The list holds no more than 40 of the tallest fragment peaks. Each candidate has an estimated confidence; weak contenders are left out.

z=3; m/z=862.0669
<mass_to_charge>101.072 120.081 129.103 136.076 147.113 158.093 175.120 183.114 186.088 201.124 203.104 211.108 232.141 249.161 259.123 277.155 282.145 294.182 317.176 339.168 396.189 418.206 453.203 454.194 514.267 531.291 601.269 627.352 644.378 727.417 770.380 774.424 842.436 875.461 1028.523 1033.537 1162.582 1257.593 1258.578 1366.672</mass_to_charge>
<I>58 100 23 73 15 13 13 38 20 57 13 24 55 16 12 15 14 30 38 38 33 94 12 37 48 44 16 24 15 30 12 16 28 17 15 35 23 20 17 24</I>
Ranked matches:
#1 QGLGDFIGYSGPAGGDWDM[+15.9949]LIGEGR | 90%
PTMs: oxidation on M19; Chemical formula: C113H166N30O38S; Calculated monoisotopic mass: 2583.1700 Da; Intensity explained: 63%; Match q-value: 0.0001; Precursor neutral mass: 2583.179 Da
Peak labels: a1 (101.072), imm F (120.081), imm Y (136.076), a2 (158.093), y1 (175.120), b2 (186.088), y2 (232.141), b3-17 (282.145), b4-17 (339.168), y4 (418.206), b5-17 (454.194), y5-17 (514.267), y5 (531.291), b6-17 (601.269), y6-17 (627.352), y6 (644.378), y7-64 (727.417), b8-18 (770.380), y8-64 (842.436), y9-64 (1028.523), y12-64 (1257.593)

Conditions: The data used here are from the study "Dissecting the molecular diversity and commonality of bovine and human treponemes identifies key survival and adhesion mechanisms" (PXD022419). Experimental condition: organism: Treponema sp. T19; material: cell pellet. Protease: trypsin. Run on Q Exactive.